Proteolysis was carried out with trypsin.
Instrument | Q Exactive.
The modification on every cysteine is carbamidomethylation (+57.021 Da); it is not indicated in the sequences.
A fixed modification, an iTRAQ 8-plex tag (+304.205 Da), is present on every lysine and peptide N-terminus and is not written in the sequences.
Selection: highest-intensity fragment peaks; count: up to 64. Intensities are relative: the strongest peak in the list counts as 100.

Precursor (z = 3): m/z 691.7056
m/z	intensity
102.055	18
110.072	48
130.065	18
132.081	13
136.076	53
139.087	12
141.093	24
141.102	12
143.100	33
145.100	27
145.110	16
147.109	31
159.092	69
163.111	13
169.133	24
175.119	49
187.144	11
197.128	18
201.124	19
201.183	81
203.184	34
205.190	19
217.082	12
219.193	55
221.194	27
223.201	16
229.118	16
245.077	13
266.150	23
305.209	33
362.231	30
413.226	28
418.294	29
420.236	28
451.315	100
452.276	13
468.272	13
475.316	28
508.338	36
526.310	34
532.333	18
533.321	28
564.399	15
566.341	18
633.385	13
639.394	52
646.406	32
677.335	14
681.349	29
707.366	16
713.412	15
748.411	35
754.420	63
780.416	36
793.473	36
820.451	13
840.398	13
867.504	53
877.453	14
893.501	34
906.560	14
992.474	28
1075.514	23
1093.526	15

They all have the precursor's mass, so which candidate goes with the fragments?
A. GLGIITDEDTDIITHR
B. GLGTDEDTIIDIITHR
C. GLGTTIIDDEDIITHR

The peptide is GLGTDEDTIIDIITHR (B).

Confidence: near certain, 99%
Fragment assignments: 175.119: y1 | 413.226: y3 | 526.310: y4 | 639.394: y5 | 754.420: y6 | 867.504: y7 | 362.231: b1 | 475.316: b2 | 532.333: b3 | 633.385: b4 | 748.411: b5 | 877.453: b6 | 992.474: b7 | 1093.526: b8 | 1075.514: b8-H2O | 102.055: imm E | 110.072: imm H | 305.209: tag ion